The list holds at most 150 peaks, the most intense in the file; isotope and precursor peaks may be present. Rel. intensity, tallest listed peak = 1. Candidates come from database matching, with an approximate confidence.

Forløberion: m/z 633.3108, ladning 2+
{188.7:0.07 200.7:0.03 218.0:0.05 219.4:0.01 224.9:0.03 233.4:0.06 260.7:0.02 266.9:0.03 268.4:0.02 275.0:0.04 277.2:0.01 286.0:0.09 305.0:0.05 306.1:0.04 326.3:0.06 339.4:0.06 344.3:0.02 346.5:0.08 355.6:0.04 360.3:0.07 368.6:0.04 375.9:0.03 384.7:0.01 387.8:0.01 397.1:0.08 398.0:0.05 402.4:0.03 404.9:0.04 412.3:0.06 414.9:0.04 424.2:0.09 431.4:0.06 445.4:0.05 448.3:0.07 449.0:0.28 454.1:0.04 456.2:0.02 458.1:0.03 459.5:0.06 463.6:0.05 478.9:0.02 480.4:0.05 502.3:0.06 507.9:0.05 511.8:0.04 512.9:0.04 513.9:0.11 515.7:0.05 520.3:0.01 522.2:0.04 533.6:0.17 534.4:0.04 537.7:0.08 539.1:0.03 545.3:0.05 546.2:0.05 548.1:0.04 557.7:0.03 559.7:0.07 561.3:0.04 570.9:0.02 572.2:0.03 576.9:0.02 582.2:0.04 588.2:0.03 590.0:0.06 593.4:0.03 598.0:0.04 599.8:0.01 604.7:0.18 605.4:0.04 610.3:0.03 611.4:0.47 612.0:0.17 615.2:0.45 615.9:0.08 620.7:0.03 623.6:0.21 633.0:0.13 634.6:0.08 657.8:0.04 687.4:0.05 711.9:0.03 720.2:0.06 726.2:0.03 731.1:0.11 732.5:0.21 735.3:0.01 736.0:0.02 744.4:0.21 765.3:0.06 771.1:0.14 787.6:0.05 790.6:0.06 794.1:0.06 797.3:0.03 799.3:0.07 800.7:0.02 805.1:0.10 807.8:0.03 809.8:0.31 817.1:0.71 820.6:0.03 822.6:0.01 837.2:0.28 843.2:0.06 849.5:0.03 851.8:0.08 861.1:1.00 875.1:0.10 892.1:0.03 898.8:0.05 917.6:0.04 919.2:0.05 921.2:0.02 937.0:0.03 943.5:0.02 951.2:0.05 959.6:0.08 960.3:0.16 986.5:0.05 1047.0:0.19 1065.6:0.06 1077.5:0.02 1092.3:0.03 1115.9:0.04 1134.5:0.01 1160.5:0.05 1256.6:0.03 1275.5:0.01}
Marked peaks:
720.2 y6
817.1 y7
1077.5 y9
286.0 b3
449.0 b4
546.2 b5
861.1 b7
960.3 b8
799.3 y7-H2O
843.2 b7-H2O
Rank 1: TSPYPWEVSSL, 0.99
Formula: C59H84N12O19
Explained intensity: 24%
Bond coverage: 6 of 10
From protein: G3E family GTPase (C8U37_10210, A0A2T5IQ05)
Position in protein: 389-399
Taxon: Trichococcus patagoniensis
Order taken from the database: T1-S2, W6-E7, S9-L11

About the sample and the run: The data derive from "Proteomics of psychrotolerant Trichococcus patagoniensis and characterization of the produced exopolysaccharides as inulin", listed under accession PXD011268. The biological source of the sample is Trichococcus patagoniensis. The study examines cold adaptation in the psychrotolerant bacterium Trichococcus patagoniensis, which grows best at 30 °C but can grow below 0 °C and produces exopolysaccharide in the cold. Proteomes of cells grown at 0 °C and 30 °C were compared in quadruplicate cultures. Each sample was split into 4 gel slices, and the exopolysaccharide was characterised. Recorded for this sample: strain: DSM 18806T; material: cells; treatment: growth at 0 °C; extract: French press lysate, in-gel tryptic digest; fraction: gel slice c. Proteins were cut into peptides with trypsin. The spectra come from LTQ Orbitrap, and fragmentation was by CID. The fragment scans are low resolution (about ±0.5 m/z).